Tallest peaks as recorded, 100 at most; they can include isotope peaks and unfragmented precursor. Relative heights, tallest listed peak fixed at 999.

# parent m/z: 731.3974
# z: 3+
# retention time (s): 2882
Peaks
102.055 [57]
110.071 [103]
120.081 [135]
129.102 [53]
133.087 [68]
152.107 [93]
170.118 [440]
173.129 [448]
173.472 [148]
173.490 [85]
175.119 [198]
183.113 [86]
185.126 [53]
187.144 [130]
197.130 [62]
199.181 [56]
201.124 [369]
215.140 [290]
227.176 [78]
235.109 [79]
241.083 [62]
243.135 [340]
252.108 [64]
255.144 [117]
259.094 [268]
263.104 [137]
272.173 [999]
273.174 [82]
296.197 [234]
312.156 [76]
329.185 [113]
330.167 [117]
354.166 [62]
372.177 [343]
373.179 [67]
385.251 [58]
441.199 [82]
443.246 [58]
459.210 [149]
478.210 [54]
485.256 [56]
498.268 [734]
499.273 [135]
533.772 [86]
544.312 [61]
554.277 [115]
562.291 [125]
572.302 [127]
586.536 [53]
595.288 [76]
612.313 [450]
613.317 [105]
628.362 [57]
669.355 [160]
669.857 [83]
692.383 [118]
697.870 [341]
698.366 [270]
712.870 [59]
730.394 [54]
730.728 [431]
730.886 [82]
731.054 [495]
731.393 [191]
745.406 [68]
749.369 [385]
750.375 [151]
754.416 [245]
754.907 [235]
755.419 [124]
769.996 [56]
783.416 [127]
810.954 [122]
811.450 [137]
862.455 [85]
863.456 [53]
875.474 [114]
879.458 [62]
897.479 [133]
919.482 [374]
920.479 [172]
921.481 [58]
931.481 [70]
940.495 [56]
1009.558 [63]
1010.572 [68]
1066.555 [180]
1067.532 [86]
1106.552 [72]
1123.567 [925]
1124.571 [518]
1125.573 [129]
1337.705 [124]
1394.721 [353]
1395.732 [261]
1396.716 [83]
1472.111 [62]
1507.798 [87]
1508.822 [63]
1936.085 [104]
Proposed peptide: LSLEELLGK[+86.0368]GFGLHNPEPR 90%
Mods: hydroxyisobutyrylation on K9; Elemental formula: C99H158N26O30; Theoretical neutral mass: 2191.1637 Da; Precursor error: +3.0 ppm; Intensity explained: 74%; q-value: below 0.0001; Order not shown by the fragments: L1-S2, L3-E4, P16-E17
Fragment matches: [(272.173, "y2"), (1123.567, "y10"), (498.268, "y4"), (1124.571, "y10 isotope"), (612.313, "y5"), (173.129, "a2"), (749.369, "y6"), (919.482, "y8"), (201.124, "b2"), (1394.721, "y12"), (372.177, "internal LEE"), (697.870, "y12²⁺"), (243.135, "internal LE"), (215.140, "internal LE-CO"), (698.366, "y12²⁺ isotope"), (259.094, "internal EE"), (1395.732, "y12 isotope"), (754.416, "y13²⁺"), (296.197, "b3-H2O"), (175.119, "y1"), (1066.555, "y9"), (920.479, "y8 isotope"), (669.355, "y11²⁺"), (750.375, "y6 isotope"), (459.210, "internal SLEE"), (811.450, "y14²⁺ isotope"), (120.081, "Imm-F"), (499.273, "y4 isotope"), (1125.573, "y10 2nd isotope"), (572.302, "b5"), (562.291, "y10²⁺"), (1337.705, "y11"), (810.954, "y14²⁺"), (330.167, "internal SLE"), (255.144, "y2-NH3"), (554.277, "b5-H2O"), (875.474, "y15²⁺"), (329.185, "internal GK[+86.0368]G"), (613.317, "y5 isotope"), (110.071, "Imm-H"), (1507.798, "y13"), (183.113, "b2-H2O"), (533.772, "y9²⁺"), (862.455, "y7"), (669.857, "y11²⁺ isotope"), (273.174, "y2 isotope"), (227.176, "internal LL"), (312.156, "internal SLE-H2O"), (595.288, "y5-NH3"), (1106.552, "y10-NH3"), (931.481, "y16-NH3²⁺"), (745.406, "y13-H2O²⁺"), (373.179, "internal LEE isotope"), (1009.558, "b18²⁺"), (354.166, "internal LEE-H2O"), (241.083, "internal EE-H2O"), (443.246, "b4"), (921.481, "y8 2nd isotope"), (102.055, "Imm-E"), (628.362, "b11-H2O²⁺"), (199.181, "internal LL-CO"), (478.210, "internal HNPE"), (863.456, "y7 isotope")]

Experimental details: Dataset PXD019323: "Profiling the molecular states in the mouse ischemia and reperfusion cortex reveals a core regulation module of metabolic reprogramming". Source organism: Mus musculus. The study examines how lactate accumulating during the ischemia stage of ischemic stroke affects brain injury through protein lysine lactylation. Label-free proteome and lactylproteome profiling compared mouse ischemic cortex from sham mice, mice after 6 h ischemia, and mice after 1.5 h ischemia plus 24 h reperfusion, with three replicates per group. Protein cleavage by trypsin. Measured on Q Exactive Plus (HCD).